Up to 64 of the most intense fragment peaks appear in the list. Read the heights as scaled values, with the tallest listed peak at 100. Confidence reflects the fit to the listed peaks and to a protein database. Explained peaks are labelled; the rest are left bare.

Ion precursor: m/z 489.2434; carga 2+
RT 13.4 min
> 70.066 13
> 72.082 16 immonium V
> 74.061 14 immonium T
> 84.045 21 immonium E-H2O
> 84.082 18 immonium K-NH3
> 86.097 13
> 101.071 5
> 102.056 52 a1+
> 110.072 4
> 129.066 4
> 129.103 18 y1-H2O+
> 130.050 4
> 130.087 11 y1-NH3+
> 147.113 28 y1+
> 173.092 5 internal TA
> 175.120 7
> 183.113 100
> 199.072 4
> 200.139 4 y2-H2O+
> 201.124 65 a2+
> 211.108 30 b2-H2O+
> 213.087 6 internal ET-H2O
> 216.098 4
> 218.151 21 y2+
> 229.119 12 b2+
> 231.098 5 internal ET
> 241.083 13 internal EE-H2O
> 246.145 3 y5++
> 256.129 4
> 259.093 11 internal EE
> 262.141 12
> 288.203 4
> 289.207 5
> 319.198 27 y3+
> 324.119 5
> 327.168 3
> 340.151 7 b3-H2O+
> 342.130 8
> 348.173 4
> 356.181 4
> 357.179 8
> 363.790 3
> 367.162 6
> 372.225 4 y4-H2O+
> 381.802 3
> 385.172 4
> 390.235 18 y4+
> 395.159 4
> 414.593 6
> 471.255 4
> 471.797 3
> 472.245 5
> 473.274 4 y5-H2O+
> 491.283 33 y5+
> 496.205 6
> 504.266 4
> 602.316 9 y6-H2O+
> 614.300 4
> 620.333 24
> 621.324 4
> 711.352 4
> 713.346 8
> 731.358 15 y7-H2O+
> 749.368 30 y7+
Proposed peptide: EVEETATAK
Confidence: high
Modifications: none; Formula: C40H68N10O18; Mass error: +1.0 ppm; Matched intensity: 62%; Precursor neutral mass: 976.472 Da

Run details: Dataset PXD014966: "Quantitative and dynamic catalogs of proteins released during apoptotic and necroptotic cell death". The sample was prepared from Homo sapiens. Experimental condition: time: 7 h; method: label-free. Digestion of the proteins employed trypsin. Precursor fragmentation: HCD.